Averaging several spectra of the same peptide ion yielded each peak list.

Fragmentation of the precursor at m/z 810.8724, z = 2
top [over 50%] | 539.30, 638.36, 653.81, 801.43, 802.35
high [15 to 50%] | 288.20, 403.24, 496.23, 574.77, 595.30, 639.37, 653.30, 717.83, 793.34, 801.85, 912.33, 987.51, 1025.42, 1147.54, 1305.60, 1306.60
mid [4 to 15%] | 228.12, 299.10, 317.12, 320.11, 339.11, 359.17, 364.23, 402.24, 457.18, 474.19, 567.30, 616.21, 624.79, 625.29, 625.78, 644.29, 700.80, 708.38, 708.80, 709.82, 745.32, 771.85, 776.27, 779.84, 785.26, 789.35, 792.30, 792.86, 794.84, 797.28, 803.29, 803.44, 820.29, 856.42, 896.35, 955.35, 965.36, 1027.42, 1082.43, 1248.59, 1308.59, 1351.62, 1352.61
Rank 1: WEGTC(cam)WYVHNLR
Match probability: 99%
Mods: carbamidomethylation on C5 | Chemical formula: C74H101N21O19S | Calculated monoisotopic mass: 1619.7303 Da | Intensity explained: 57% | Residues the ladder does not order: L11-R12
Explained peaks: 288.20 (y_2), 402.24 (y_3), 474.19 (b_4), 539.30 (y_4), 616.21 (b_5-H2O), 624.79 (y_9^2+), 625.29 (y_9^2+ isotope), 638.36 (y_5), 639.37 (y_5 isotope), 644.29 (y_10-H2O^2+), 653.30 (y_10^2+), 717.83 (y_11^2+), 792.30 (a_6), 801.43 (y_6), 801.85 (parent-H2O^2+), 802.35 (parent-NH3^2+), 820.29 (b_6), 965.36 (b_7-H2O), 987.51 (y_7), 1082.43 (b_8), 1147.54 (y_8), 1248.59 (y_9), 1305.60 (y_10), 1306.60 (y_10 isotope)

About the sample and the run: Sample organism: Zea mays. Acquired with CID fragmentation.